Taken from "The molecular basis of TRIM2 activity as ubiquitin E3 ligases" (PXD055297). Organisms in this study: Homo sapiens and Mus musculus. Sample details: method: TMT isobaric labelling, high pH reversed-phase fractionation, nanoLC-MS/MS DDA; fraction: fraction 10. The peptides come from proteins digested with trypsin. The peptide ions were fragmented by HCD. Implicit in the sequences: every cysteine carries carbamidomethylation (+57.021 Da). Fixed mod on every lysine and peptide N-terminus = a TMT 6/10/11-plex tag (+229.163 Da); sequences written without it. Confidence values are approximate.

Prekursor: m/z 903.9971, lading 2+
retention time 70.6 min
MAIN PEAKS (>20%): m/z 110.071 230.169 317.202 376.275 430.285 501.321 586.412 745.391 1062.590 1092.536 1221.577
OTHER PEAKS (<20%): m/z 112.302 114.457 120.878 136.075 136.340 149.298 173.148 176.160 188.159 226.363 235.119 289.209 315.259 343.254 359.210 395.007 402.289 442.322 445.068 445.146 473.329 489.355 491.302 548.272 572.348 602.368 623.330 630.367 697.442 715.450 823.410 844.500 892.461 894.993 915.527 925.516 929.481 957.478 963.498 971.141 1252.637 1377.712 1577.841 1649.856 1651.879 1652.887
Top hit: SLAEDFAEQ[Deamidated]PIK
ID confidence: 99%
PTMs: deamidation on Q9 | Formula: C76[13C]8H133N15[15N]2O26 | Monoisotopic mass: 1805.9817 Da | Intensity explained: 69% | Cleavages seen: 11 of 11 | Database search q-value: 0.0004 | Residues whose order the peaks leave open: none
Assigned peaks:
230.17,tag ion
376.28,y1
586.41,y3
745.39,b5
1221.58,b9
1092.54,b8
430.29,b2
501.32,b3
317.20,b1
1062.59,y7
892.46,b6
473.33,a3
630.37,b4
963.50,b7
402.29,a2
844.50,y5
715.45,y4
915.53,y6
894.99,parent-H2O++
289.21,a1
697.44,y4-H2O
489.36,y2
602.37,a4
1377.71,y10